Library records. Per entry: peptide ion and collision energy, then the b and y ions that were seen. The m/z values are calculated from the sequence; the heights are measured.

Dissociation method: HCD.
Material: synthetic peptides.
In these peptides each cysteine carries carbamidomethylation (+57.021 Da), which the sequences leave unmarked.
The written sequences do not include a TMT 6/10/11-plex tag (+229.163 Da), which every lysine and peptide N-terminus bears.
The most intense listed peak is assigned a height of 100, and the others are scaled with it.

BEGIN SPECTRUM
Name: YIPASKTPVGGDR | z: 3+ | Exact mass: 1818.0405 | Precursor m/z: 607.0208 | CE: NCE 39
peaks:
1) (175.119 70) y(1)
2) (290.146 1) y(2)
3) (347.167 2) y(3)
4) (393.234 100) b(1)
5) (404.189 10) y(4)
6) (503.257 2) y(5)
7) (506.318 61) b(2)
8) (529.811 3) y(8) 2+
9) (559.852 21) b(6) 2+
10) (573.327 6) y(9) 2+
11) (600.310 28) y(6)
12) (608.846 5) y(10) 2+
13) (610.376 25) b(7) 2+
14) (657.372 92) y(11) 2+
15) (674.407 6) b(4)
16) (701.358 8) y(7)
17) (708.437 6) b(9) 2+
18) (713.914 22) y(12) 2+
19) (736.948 2) b(10) 2+
20) (761.440 3) b(5)
21) (822.972 13) b(12) 2+
22) (1058.616 2) y(8)
23) (1145.648 1) y(9)
24) (1313.737 10) y(11)
END SPECTRUM

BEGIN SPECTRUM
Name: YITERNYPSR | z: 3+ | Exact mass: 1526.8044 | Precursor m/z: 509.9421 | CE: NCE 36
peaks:
1) (175.119 100) y(1)
2) (180.106 12) y(3) 2+
3) (261.637 2) y(4) 2+
4) (262.151 11) y(2)
5) (318.659 1) y(5) 2+
6) (359.204 87) y(3)
7) (393.234 47) b(1)
8) (396.709 55) y(6) 2+
9) (446.758 40) b(5) 2+
10) (461.230 6) y(7) 2+
11) (503.780 62) b(6) 2+
12) (506.318 58) b(2)
13) (511.754 8) y(8) 2+
14) (522.267 42) y(4)
15) (568.296 26) y(9) 2+
16) (585.311 65) b(7) 2+
17) (607.365 37) b(3)
18) (633.838 10) b(8) 2+
19) (636.310 57) y(5)
20) (677.354 59) b(9) 2+
21) (736.408 34) b(4)
22) (892.509 2) b(5)
23) (1135.585 2) y(9)
END SPECTRUM

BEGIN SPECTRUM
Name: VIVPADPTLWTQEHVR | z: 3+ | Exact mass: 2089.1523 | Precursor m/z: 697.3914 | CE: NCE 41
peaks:
1) (175.119 15) y(1)
2) (274.187 7) y(2)
3) (329.239 41) b(1)
4) (385.201 1) y(6) 2+
5) (411.246 15) y(3)
6) (442.323 72) b(2)
7) (540.289 8) y(4)
8) (541.391 100) b(3)
9) (638.444 2) b(4)
10) (668.347 11) y(5)
11) (709.481 11) b(5)
12) (769.395 31) y(6)
13) (824.508 53) b(6)
14) (955.474 32) y(7)
15) (1022.608 2) b(8)
16) (1068.558 12) y(8)
17) (1169.606 6) y(9)
18) (1266.659 4) y(10)
END SPECTRUM

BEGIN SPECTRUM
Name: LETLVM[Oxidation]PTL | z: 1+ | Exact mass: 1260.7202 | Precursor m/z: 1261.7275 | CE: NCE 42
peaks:
1) (233.150 5) y(2)
2) (330.202 6) y(3)
3) (343.254 41) b(1)
4) (472.297 82) b(2)
5) (573.345 100) b(3)
6) (686.429 54) b(4)
7) (785.497 18) b(5)
END SPECTRUM